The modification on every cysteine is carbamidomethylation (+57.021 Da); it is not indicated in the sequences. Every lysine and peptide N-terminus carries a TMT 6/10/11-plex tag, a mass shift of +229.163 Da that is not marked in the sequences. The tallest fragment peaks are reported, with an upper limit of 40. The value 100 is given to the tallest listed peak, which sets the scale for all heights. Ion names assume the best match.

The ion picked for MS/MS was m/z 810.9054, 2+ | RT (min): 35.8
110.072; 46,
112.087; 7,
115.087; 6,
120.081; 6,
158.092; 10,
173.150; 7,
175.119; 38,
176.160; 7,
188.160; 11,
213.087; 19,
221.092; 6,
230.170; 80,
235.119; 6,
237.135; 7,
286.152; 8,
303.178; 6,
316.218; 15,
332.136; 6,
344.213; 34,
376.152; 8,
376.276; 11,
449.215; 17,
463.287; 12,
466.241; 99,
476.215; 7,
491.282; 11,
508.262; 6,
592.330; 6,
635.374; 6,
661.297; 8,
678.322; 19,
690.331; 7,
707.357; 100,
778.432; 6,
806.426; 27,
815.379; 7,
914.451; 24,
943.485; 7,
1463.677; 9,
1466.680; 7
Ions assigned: y(1) +R 175.119, y(3) +GA 303.178, y(4) +Y 466.241, y(6) +PD 678.322, y(7) +H 815.379, y(8) +V 914.451, b(1) +N 344.213, b(2) +F 491.282, b(3) +T 592.330, b(4) +D 707.357, b(5) +V 806.426, b(6) +H 943.485, y(1)-NH3 158.092, y(3)-NH3 286.152, y(4)-NH3 449.215, y(6)-NH3 661.297, b(4)-NH3 690.331, a(1) 316.218, a(2) 463.287, a(5) 778.432, int. PD 213.087, int. YG 221.092, int. HP 235.119, int. VH 237.135, int. PDY 376.152, imm. H 110.072, imm. R-NH3 112.087, imm. F 120.081, whole tag 230.170
Top hit: NFTDVHPDYGAR
Confidence in the match: confident
Modified residues: only the fixed ones; Formula: C69[13C]4H106N19[15N]O22; Theoretical neutral mass: 1619.7895 Da; Error: +4.2 ppm; Bond coverage: 9 of 11; Taxon: Mus musculus; Observed mass: 1619.796 Da

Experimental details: This sample is of Mus musculus origin. The sample: material: skeletal muscle. Peptides were generated by digestion with trypsin. MS used: Q Exactive HF.